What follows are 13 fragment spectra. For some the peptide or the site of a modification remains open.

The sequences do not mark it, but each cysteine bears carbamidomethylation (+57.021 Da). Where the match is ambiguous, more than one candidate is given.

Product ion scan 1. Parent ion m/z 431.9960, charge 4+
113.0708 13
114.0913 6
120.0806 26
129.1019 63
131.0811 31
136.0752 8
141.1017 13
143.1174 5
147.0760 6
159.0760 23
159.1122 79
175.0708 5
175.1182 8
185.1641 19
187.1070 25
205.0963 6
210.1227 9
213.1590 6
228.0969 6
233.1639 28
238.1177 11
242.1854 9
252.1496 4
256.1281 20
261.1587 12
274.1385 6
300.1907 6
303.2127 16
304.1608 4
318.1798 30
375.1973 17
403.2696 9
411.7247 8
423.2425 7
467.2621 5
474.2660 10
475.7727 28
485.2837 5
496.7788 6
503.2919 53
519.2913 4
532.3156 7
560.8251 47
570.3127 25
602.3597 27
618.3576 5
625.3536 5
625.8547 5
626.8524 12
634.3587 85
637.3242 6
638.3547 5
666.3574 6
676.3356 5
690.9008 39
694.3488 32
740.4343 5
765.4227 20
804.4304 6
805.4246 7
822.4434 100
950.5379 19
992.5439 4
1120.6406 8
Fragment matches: {"303.2127": "y2", "503.2919": "y4", "252.1496": "y4(2+)", "602.3597": "y5", "765.4227": "y6", "822.4434": "y7", "411.7247": "y7(2+)", "950.5379": "y8", "475.7727": "y8(2+)", "532.3156": "y9(2+)", "1120.6406": "y10", "560.8251": "y10(2+)", "634.3587": "y11(2+)", "423.2425": "y11(3+)", "690.9008": "y12(2+)", "740.4343": "y13(2+)", "159.0760": "b2", "129.1019": "y1-18", "485.2837": "y4-18", "804.4304": "y7-18", "805.4246": "y7-17", "467.2621": "y8-17(2+)", "625.3536": "y11-18(2+)", "228.0969": "b3-18", "638.3547": "b13-18(2+)", "131.0811": "a2", "147.0760": "int. SS-28", "159.1122": "int. SV-28", "175.0708": "int. SS", "185.1641": "int. VI-28", "187.1070": "int. SV", "205.0963": "int. FG", "213.1590": "int. VI", "233.1639": "int. IF-28", "242.1854": "int. LK", "256.1281": "int. SSV-18", "261.1587": "int. IF", "274.1385": "int. SSV", "300.1907": "int. SVI", "318.1798": "int. IFG", "120.0806": "imm F", "136.0752": "imm Y", "625.8547": "y11-18(2+)+i"}
Top hit: ASSVIFGLKGYVAERK
Confidence in the match: secure, 99%
Mods: none | Monoisotopic mass: 1723.9621 Da | Precursor error: -4.2 ppm | Species: Homo sapiens

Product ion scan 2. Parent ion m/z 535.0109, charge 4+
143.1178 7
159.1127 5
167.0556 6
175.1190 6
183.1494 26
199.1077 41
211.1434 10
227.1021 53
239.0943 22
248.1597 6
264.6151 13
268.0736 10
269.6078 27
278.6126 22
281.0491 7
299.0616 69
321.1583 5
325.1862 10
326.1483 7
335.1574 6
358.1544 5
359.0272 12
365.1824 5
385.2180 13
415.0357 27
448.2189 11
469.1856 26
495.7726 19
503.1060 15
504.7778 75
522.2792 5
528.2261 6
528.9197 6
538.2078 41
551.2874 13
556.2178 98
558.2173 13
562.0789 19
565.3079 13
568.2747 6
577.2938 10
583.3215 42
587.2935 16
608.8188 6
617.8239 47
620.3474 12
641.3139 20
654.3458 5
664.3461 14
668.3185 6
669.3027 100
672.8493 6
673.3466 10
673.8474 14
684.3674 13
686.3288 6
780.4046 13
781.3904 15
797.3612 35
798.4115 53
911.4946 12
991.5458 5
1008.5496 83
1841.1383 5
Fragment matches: {"248.1597": "y2", "385.2180": "y3", "583.3215": "y5", "684.3674": "y6", "798.4115": "y7", "911.4946": "y8", "1008.5496": "y9", "504.7778": "y9(2+)", "617.8239": "y11(2+)", "565.3079": "y5-18", "780.4046": "y7-18", "781.3904": "y7-17", "495.7726": "y9-18(2+)", "608.8188": "y11-18(2+)", "672.8493": "y12-18(2+)", "673.3466": "y12-17(2+)", "325.1862": "int. PIN", "673.8474": "y12-17(2+)+i"}
Top hit: [+42.0106]-M[+15.9949]PCQSLQPEPINTPTHTK
Confidence in the match: probable, 90%
Mods: acetylation on the N-terminus and oxidation on M1 | Monoisotopic mass: 2135.9980 Da | Precursor error: +7.7 ppm | Species: Homo sapiens

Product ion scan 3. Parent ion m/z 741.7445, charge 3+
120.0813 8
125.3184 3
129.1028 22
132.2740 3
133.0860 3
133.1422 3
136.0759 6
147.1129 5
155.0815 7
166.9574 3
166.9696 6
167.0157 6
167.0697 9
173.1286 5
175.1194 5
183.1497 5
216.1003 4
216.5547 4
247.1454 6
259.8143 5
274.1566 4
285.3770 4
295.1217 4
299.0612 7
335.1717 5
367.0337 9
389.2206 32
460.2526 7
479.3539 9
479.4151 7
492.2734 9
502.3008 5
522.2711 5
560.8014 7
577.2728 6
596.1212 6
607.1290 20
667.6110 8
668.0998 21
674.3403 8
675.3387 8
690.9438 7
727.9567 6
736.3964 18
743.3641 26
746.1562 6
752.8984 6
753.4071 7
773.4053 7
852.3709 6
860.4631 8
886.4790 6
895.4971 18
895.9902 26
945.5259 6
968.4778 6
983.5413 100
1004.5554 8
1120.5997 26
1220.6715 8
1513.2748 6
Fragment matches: {"175.1194": "y1", "674.3403": "y5", "773.4053": "y6", "886.4790": "y7", "983.5413": "y8", "492.2734": "y8(2+)", "1120.5997": "y9", "560.8014": "y9(2+)", "752.8984": "y13(2+)", "895.4971": "y16(2+)", "335.1717": "b2", "1004.5554": "b9", "120.0813": "imm F", "136.0759": "imm Y", "753.4071": "y13(2+)+i"}
Top hit: [+43.0058]-KYVATLGVEVHPLVFHTNR
Confidence in the match: secure, 99%
Mods: carbamylation on the N-terminus | Monoisotopic mass: 2222.1960 Da | Precursor error: +7.0 ppm | Species: Homo sapiens

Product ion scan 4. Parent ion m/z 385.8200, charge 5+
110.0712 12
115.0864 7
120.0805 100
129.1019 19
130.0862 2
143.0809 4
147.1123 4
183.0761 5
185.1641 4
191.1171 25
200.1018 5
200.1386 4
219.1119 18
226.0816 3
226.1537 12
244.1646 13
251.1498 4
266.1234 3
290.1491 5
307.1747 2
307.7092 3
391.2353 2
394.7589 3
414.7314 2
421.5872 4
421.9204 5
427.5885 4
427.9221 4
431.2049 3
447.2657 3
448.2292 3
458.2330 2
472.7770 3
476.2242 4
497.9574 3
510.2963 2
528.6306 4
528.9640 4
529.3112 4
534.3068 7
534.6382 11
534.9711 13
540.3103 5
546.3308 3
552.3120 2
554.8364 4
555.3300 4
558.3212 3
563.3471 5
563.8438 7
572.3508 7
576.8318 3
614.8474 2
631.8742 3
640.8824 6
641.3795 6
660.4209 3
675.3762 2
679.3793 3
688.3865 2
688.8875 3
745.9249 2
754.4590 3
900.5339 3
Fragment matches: {"147.1123": "y1", "244.1646": "y2", "391.2353": "y3", "394.7589": "y6(2+)", "572.3508": "y9(2+)", "640.8824": "y10(2+)", "427.5885": "y10(3+)", "219.1119": "b2", "290.1491": "b3", "129.1019": "y1-18", "130.0862": "y1-17", "226.1537": "y2-18", "563.8438": "y9-17(2+)", "745.9249": "y12-17(2+)", "191.1171": "a2", "115.0864": "int. AA-28", "143.0809": "int. AA", "200.1018": "int. AQ", "251.1498": "int. LH", "266.1234": "int. HQ", "110.0712": "imm H", "120.0805": "imm F", "427.9221": "y10(3+)+i", "641.3795": "y10(2+)+i"}
Top hit: FAAQNLHQNLIRKFPK
Confidence in the match: secure, 99%
Mods: none | Monoisotopic mass: 1924.0795 Da | Precursor error: -8.3 ppm | Species: Homo sapiens

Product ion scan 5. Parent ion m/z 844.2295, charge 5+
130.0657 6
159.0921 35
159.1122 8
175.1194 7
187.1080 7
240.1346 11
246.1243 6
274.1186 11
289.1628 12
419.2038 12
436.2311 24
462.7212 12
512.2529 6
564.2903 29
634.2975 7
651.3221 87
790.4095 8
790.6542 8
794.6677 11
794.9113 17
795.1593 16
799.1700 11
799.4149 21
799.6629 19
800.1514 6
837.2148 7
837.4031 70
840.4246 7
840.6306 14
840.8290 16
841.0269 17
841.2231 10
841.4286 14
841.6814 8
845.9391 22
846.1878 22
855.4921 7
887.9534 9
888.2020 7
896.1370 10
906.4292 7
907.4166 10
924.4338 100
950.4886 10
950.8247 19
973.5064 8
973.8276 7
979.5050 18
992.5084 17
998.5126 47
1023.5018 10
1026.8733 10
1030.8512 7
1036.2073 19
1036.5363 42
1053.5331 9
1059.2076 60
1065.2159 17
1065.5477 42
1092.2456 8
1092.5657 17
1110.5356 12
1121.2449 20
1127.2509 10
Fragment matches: {"175.1194": "y1", "289.1628": "y2", "436.2311": "y3", "564.2903": "y4", "651.3221": "y5", "837.4031": "y6", "419.2038": "y6(2+)", "924.4338": "y7", "462.7212": "y7(2+)", "1023.5018": "y8", "512.2529": "y8(2+)", "1110.5356": "y9", "855.4921": "b8", "896.1370": "b24(3+)", "950.4886": "b25(3+)", "979.5050": "b26(3+)", "998.5126": "b27(3+)", "1036.2073": "b28(3+)", "1065.2159": "b29(3+)", "1127.2509": "b31(3+)", "634.2975": "y5-17", "906.4292": "y7-18", "907.4166": "y7-17", "840.4246": "precursor-18(5+)", "840.6306": "precursor-17(5+)", "159.1122": "int. SV-28", "187.1080": "int. SV", "246.1243": "int. SW-28", "274.1186": "int. SW", "159.0921": "imm W", "840.8290": "precursor-17(5+)+i", "841.0269": "precursor-17(5+)+2i", "841.2231": "precursor-17(5+)+3i", "950.8247": "b25(3+)+i", "1036.5363": "b28(3+)+i", "1065.5477": "b29(3+)+i"}
Top hit: GLTKENLVFLAQKLFNNSSSHLEDYSGLSVSWSQFNR as its M+1 isotope
Confidence in the match: probable, 85%
Mods: none | Monoisotopic mass: 4215.1025 Da

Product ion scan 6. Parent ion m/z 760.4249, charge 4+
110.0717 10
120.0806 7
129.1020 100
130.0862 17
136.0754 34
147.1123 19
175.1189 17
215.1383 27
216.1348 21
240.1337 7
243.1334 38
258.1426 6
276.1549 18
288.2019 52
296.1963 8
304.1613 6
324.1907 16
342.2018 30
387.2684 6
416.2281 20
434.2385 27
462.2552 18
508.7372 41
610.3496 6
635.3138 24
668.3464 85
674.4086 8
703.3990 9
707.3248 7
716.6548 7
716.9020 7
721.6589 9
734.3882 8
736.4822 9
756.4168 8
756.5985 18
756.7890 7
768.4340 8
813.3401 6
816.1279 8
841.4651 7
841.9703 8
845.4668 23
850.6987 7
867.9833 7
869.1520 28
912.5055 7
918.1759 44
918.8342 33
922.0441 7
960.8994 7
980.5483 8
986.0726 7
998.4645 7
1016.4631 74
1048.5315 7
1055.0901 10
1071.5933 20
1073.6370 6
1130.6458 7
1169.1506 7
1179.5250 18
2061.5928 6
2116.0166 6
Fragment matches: {"147.1123": "y1", "276.1549": "y2", "462.2552": "y4", "674.4086": "y6", "1071.5933": "y10", "922.0441": "y16(2+)", "986.0726": "y17(2+)", "703.3990": "y18(3+)", "845.4668": "y22(3+)", "869.1520": "y23(3+)", "918.1759": "y24(3+)", "434.2385": "b4", "129.1020": "y1-18", "130.0862": "y1-17", "258.1426": "y2-18", "416.2281": "b4-18", "610.3496": "int. PKGDVI", "110.0717": "imm H", "120.0806": "imm F"}
Top hit: ASKFAAQNLHQNLIRKFPKGDVISVEK
Confidence in the match: probable, 90%
Mods: none | Monoisotopic mass: 3037.6825 Da | Precursor error: -4.0 ppm | Species: Homo sapiens

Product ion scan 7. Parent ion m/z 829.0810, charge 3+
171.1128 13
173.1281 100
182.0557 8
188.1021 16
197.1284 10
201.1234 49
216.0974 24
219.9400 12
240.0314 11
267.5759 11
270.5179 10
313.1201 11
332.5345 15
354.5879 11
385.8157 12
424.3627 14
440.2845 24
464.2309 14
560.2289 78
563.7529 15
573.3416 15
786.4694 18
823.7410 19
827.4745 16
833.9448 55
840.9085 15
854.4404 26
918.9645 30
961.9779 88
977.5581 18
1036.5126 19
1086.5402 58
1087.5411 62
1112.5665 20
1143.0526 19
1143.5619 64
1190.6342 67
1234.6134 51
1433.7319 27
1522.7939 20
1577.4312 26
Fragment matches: {"573.3416": "y5", "786.4694": "y7", "1087.5411": "y10", "1234.6134": "y11", "854.4404": "y16(2+)", "961.9779": "y18(2+)", "1143.0526": "y21(2+)", "201.1234": "b2", "173.1281": "a2"}
Top hit: TVNTFSQSVSSLFGEDNVRAAQK
Confidence in the match: probable, 90%
Mods: none | Monoisotopic mass: 2484.2245 Da | Precursor error: -1.3 ppm | Species: Homo sapiens

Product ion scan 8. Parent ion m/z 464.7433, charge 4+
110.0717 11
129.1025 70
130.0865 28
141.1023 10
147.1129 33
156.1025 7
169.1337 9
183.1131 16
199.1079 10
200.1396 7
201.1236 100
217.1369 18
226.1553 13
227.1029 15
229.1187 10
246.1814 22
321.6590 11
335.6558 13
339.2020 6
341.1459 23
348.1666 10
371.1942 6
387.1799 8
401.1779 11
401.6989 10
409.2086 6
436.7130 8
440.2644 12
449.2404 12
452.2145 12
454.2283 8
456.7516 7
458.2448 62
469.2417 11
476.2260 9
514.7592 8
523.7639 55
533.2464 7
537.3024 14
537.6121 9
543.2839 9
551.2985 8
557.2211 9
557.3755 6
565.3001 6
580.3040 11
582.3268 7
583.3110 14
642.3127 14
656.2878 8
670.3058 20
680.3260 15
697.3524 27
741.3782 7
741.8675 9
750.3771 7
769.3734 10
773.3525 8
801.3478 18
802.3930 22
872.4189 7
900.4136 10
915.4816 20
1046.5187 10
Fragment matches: {"147.1129": "y1", "246.1814": "y2", "1046.5187": "y9", "523.7639": "y9(2+)", "580.3040": "y10(2+)", "750.3771": "y13(2+)", "543.2839": "y14(3+)", "229.1187": "b2", "583.3110": "b5", "697.3524": "b6", "129.1025": "y1-18", "130.0865": "y1-17", "514.7592": "y9-18(2+)", "741.3782": "y13-18(2+)", "741.8675": "y13-17(2+)", "339.2020": "b3-18", "565.3001": "b5-18", "680.3260": "b6-17", "201.1236": "a2", "341.1459": "int. PEN", "454.2283": "int. PENL", "469.2417": "int. KPEN"}
Top hit: DLKPENLLCMGPELVK
Confidence in the match: favoured, 75%
Alternative assignments: EVQQFHPAVRNSSEVK as its M+1 isotope (outside chance, 10%)
Another sequence also explains some of the peaks.

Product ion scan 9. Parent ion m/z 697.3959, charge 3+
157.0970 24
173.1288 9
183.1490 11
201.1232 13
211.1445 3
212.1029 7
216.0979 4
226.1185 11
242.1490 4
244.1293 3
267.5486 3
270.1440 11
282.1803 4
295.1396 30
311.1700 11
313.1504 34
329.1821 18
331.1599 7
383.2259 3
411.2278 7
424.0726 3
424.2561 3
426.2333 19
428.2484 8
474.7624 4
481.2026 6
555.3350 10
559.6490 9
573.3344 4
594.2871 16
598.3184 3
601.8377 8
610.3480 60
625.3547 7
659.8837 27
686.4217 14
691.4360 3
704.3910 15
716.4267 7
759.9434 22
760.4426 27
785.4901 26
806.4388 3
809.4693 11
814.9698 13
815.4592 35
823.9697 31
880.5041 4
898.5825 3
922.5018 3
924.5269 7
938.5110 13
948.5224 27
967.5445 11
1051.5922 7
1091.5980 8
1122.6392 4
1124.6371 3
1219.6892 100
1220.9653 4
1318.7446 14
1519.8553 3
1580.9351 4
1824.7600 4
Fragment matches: {"625.3547": "y5", "809.4693": "y7", "938.5110": "y8", "1051.5922": "y9", "1122.6392": "y10", "1219.6892": "y11", "610.3480": "y11(2+)", "1318.7446": "y12", "659.8837": "y12(2+)", "716.4267": "y13(2+)", "759.9434": "y14(2+)", "823.9697": "y15(2+)", "880.5041": "y16(2+)", "967.5445": "y18(2+)", "157.0970": "b1", "244.1293": "b2", "331.1599": "b3", "601.8377": "y11-17(2+)", "814.9698": "y15-18(2+)", "815.4592": "y15-17(2+)", "226.1185": "b2-18", "313.1504": "b3-18", "426.2333": "b4-18", "173.1288": "int. SI-28", "201.1232": "int. SI", "216.0979": "int. QS", "242.1490": "int. IQ", "282.1803": "int. PAL", "311.1700": "int. SIQ-18", "329.1821": "int. SIQ", "428.2484": "int. QSIV", "760.4426": "y14(2+)+i"}
Top hit: [+43.0058]-ISSIQSIVPALEIANAHRK
Confidence in the match: secure, 99%
Mods: carbamylation on the N-terminus | Monoisotopic mass: 2089.1644 Da | Precursor error: +0.7 ppm | Species: Homo sapiens

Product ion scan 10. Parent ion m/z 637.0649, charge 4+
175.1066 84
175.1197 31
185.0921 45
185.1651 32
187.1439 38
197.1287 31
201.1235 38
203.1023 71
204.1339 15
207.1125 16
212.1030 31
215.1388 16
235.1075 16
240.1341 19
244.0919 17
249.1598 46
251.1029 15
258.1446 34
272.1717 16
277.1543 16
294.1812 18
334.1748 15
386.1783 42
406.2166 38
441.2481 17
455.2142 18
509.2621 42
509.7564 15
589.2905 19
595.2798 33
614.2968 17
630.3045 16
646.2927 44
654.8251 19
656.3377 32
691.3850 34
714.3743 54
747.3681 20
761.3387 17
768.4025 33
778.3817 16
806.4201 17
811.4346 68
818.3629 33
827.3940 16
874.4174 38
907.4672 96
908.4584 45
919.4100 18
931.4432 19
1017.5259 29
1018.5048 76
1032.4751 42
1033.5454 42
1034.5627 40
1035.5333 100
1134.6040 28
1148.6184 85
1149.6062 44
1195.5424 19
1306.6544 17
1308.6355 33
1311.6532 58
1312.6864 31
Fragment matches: {"294.1812": "y2", "441.2481": "y3", "691.3850": "y5", "806.4201": "y6", "907.4672": "y7", "1035.5333": "y8", "1148.6184": "y9", "1311.6532": "y10", "656.3377": "y10(2+)", "203.1023": "b2", "277.1543": "y2-17", "1017.5259": "y8-18", "1018.5048": "y8-17", "509.2621": "y8-18(2+)", "509.7564": "y8-17(2+)", "768.4025": "y12-17(2+)", "185.0921": "b2-18", "919.4100": "b16-17(2+)", "175.1066": "a2", "240.1341": "int. EK-18", "258.1446": "int. EK"}
Top hit: TTSAEKNTCQLYIQTDHLFFK
Confidence in the match: probable, 90%
Mods: only the fixed ones | Monoisotopic mass: 2544.2319 Da | Precursor error: -0.5 ppm | Species: Homo sapiens

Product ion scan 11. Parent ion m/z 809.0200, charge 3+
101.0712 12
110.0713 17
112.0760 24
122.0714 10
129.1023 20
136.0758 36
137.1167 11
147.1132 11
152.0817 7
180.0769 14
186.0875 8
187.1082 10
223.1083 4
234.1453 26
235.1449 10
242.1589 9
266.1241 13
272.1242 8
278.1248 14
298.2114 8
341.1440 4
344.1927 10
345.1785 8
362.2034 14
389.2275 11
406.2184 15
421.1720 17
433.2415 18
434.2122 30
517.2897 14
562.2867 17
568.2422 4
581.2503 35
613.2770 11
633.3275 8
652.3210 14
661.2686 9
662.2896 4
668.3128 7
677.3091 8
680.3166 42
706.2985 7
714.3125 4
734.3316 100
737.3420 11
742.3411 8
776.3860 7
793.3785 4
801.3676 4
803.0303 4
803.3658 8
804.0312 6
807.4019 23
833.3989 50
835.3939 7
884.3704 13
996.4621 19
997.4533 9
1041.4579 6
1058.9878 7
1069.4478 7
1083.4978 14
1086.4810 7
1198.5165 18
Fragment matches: {"147.1132": "y1", "234.1453": "y2", "362.2034": "y3", "433.2415": "y4", "562.2867": "y5", "677.3091": "y6", "734.3316": "y7", "833.3989": "y8", "996.4621": "y9", "266.1241": "b2", "652.3210": "b6", "129.1023": "y1-18", "344.1927": "y3-18", "345.1785": "y3-17", "706.2985": "b13-18(2+)", "803.0303": "precursor-18(3+)", "186.0875": "int. QG", "272.1242": "int. VGD", "101.0712": "imm Q", "110.0713": "imm H", "136.0758": "imm Y", "803.3658": "precursor-18(3+)+i"}
Top hit: HQGVMVGMGQ[+0.9840]KDCYVGDEAQSK
Confidence in the match: favoured, 75%
Alternative assignments: HQGVMVGMGQKDCYVGDEAQSK as its M+1 isotope (outside chance, 20%)
The extra dalton could be deamidation or an isotope peak.
Species: Homo sapiens

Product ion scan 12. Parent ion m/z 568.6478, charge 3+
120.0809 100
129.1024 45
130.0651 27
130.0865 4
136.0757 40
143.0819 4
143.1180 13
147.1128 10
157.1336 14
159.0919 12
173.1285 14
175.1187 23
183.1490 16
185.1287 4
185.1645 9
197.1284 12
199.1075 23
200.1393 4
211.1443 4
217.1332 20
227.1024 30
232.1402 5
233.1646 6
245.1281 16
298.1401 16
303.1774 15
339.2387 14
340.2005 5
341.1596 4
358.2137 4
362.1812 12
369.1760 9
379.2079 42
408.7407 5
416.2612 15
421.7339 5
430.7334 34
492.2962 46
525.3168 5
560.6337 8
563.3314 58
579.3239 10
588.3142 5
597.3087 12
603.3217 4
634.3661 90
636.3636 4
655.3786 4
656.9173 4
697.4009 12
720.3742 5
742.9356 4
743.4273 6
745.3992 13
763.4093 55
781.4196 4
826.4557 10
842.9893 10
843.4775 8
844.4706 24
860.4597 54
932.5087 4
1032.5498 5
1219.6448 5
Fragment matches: {"175.1187": "y1", "232.1402": "y2", "379.2079": "y3", "492.2962": "y4", "563.3314": "y5", "634.3661": "y6", "763.4093": "y7", "860.4597": "y8", "430.7334": "y8(2+)", "1032.5498": "y10", "245.1281": "b2", "358.2137": "b3", "844.4706": "b7", "362.1812": "y3-17", "745.3992": "y7-18", "421.7339": "y8-18(2+)", "340.2005": "b3-18", "826.4557": "b7-18", "217.1332": "a2", "143.0819": "int. AA", "157.1336": "int. AL-28", "183.1490": "int. PI-28", "185.1287": "int. AL", "199.1075": "int. PE-28", "211.1443": "int. PI", "227.1024": "int. PE", "298.1401": "int. APE", "339.2387": "int. PIK", "369.1760": "int. APEA", "525.3168": "int. PIKW", "697.4009": "int. PIKWTA", "120.0809": "imm F", "159.0919": "imm W"}
Top hit: FPIKWTAPEAALFGR
Confidence in the match: secure, 99%
Mods: none | Monoisotopic mass: 1702.9195 Da | Precursor error: +1.2 ppm | Species: Homo sapiens

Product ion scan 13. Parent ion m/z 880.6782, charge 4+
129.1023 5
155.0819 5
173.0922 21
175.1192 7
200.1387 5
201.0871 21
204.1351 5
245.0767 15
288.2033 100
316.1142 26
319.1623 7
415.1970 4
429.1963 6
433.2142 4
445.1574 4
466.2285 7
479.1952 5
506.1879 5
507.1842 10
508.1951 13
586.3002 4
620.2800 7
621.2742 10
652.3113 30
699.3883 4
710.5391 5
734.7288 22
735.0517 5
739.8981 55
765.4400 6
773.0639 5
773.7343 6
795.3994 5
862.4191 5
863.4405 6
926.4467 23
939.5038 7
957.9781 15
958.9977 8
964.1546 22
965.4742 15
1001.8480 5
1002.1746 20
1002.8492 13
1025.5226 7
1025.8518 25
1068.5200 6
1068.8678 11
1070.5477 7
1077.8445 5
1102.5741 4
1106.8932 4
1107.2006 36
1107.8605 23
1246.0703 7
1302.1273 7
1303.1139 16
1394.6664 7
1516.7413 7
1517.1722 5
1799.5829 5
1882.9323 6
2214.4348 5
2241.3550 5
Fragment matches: {"175.1192": "y1", "288.2033": "y2", "734.7288": "y18(3+)", "773.0639": "y19(3+)", "926.4467": "y23(3+)", "964.1546": "y24(3+)", "1001.8480": "y25(3+)", "1025.5226": "y26(3+)", "1068.5200": "y27(3+)", "201.0871": "b2", "316.1142": "b3", "445.1574": "b4", "652.3113": "b17(3+)", "1077.8445": "b28(3+)", "173.0922": "a2", "429.1963": "int. DEAL", "1002.1746": "y25(3+)+i", "1025.8518": "y26(3+)+i"}
Top hit: AEDEALLSEEDDPIDRRPWTQQHLEAADIR as its M+1 isotope
Confidence in the match: probable, 90%
Mods: none | Monoisotopic mass: 3517.6710 Da | Species: Homo sapiens

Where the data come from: The material is from Homo sapiens. Proteolysis: trypsin. Acquired with HCD fragmentation.